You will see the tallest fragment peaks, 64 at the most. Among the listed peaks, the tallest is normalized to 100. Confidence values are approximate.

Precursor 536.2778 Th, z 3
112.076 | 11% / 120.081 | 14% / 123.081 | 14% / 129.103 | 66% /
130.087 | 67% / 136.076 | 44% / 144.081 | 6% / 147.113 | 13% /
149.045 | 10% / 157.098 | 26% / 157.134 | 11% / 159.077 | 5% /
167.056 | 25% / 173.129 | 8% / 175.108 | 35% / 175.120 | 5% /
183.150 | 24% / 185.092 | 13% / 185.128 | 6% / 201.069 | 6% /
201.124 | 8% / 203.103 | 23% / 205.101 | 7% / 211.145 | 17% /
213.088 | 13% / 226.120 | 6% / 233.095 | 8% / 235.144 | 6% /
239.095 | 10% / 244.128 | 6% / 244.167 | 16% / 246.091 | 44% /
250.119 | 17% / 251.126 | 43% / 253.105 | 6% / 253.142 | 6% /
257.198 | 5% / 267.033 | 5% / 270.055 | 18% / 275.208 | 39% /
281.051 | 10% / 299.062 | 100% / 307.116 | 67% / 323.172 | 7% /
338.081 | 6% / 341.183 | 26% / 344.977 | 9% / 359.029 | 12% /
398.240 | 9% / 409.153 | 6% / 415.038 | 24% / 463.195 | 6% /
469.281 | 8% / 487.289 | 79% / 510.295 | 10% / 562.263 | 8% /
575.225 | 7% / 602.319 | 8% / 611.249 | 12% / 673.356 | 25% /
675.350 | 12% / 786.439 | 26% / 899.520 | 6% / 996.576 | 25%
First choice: TTMNYPIIADPDKK, probability 99%
Monoisotopic mass: 1605.8072 Da | Share of listed intensity explained: 44% | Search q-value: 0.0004 | From protein: Peroxiredoxin (bcp3, A0A0K2GCR5) | Organism: Nitrospira moscoviensis | Order not fixed by the main ion series: M3-Y5, P11-D12
Assignments:
129.103	y1-18
130.087	y1-17
136.076	immonium Y
147.113	y1
175.108	a2
185.092	b2-18
203.103	b2
235.144	y4-18(2+)
257.198	y2-18
275.208	y2
341.183	internal PDK
409.153	internal MNY
469.281	y4-18
487.289	y4
510.295	internal PIIAD
602.319	y5
611.249	b5
673.356	y6
786.439	y7
899.520	y8
996.576	y9

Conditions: Derived from Nitrospira moscoviensis. Sample details: strain: M-1; genome: NZ_CP011801.1; material: cells; medium: NOB mineral salts medium with nitrite; setting: membrane bioreactor, steady state; extract: membrane protein fraction (DDM solubilised). Digestion was done with trypsin. The measurements were made on Q Exactive.